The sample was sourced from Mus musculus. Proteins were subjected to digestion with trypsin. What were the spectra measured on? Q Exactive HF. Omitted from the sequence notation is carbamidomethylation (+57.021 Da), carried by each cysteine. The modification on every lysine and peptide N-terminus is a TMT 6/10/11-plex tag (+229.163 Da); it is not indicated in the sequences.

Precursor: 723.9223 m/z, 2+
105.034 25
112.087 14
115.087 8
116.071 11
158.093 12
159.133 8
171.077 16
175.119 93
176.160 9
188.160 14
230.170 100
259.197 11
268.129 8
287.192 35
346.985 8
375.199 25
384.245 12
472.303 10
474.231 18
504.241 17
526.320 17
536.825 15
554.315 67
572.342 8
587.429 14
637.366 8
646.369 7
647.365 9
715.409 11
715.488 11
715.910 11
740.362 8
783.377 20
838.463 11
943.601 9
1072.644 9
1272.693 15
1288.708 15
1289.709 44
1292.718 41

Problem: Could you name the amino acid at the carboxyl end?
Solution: Arginine, symbol R.

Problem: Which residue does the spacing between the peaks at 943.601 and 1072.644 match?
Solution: Gap of 129.043 observed, consistent with residue mass 129.043 for glutamate (E).

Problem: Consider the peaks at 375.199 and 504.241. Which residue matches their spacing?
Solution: The observed gap, 129.042, agrees with the residue mass of glutamate (E), 129.043.

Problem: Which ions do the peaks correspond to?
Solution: 230.170 [cleaved tag]; 175.119 [y(1)]; 375.199 [y(3)]; 504.241 [y(4)]; 536.825 [b(5)^2+]; 587.429 [b(1)]; 112.087 [imm(R-17)]; 158.093 [y(1)-17]; 715.910 [precursor-17^2+ M+1]; 715.409 [precursor-17^2+]; 715.488 [b(2)]; 472.303 [b(4)^2+]; 943.601 [b(4)]; 1072.644 [b(5)]; 572.342 [b(6)^2+]

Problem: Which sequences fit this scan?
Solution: KQVEEAER (0.99)

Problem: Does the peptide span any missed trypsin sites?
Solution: The count is 1, after K1.

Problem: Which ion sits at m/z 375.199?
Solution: Assignment for m/z 375.199: y(3), i.e. the last 3 residues (AER), charge 1+.

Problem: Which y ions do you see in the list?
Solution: y1, y3 and y4.